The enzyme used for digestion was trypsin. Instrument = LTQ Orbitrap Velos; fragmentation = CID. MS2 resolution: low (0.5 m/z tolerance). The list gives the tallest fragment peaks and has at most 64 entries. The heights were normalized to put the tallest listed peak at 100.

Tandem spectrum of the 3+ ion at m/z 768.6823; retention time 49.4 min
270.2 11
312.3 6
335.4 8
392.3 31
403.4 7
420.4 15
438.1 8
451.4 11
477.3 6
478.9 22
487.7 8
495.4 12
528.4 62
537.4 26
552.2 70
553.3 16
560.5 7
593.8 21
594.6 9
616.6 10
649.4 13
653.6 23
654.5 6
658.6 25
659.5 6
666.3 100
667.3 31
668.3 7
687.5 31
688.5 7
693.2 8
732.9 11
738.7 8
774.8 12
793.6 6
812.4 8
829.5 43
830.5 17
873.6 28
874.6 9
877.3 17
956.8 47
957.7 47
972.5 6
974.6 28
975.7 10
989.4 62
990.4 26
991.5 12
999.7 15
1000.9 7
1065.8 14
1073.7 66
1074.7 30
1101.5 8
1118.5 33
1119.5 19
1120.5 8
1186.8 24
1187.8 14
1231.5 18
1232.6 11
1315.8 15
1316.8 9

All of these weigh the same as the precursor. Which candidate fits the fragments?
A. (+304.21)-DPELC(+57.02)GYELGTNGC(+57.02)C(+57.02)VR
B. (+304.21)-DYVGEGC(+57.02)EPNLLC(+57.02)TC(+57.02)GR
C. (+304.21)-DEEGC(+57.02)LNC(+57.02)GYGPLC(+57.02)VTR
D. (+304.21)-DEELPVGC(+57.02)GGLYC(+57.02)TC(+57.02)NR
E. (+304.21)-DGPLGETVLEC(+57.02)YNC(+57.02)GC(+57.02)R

Which one? E, (+304.21)-DGPLGETVLEC(+57.02)YNC(+57.02)GC(+57.02)R.

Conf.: very high
Peak assignments:
mz,ion
335.4,y2
392.3,y3
420.4,b1
477.3,b2
495.4,y7^2
528.4,b8-18^2
537.4,b8^2
552.2,y4
553.3,y4 isotope
593.8,b9^2
616.6,y9^2
649.4,y5-17 or b10-18^2
658.6,b10^2
666.3,y5
667.3,y5 isotope
687.5,b4
688.5,b4 isotope
738.7,b11^2
812.4,y6-17
829.5,y6
830.5,y6 isotope
873.6,b6
874.6,b6 isotope
877.3,b13^2
972.5,y7-17
974.6,b7
975.7,b7 isotope
989.4,y7
990.4,y7 isotope
1065.8,b16^2
1073.7,b8
1074.7,b8 isotope
1101.5,y8-17
1118.5,y8
1119.5,y8 isotope
1186.8,b9
1187.8,b9 isotope
1231.5,y9
1232.6,y9 isotope
1315.8,b10
1316.8,b10 isotope